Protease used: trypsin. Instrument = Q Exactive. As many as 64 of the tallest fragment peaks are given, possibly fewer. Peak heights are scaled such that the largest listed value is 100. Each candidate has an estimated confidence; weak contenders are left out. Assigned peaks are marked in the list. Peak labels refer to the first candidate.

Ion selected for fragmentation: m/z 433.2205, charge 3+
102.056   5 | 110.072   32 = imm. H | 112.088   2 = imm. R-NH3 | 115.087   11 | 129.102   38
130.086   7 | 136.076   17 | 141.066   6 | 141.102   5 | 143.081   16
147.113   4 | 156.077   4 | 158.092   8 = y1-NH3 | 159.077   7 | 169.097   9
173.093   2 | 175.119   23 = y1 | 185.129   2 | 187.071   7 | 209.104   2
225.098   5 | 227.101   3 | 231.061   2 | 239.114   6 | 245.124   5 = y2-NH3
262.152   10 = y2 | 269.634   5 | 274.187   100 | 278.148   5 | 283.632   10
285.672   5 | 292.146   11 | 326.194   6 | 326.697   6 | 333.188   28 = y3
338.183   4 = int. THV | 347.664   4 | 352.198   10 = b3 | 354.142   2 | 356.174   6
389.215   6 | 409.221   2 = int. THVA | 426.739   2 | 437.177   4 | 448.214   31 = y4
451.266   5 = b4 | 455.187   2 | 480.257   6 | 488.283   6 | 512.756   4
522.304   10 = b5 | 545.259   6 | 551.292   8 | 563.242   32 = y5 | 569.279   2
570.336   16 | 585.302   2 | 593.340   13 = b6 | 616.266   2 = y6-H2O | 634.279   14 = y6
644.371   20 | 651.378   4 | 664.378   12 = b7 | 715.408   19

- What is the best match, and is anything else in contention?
  ITHVAAAADDASR - 0.99

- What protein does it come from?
  Efflux transporter, RND family, MFP subunit (MXAN_3904, Q1D5I9), residues 253 to 265.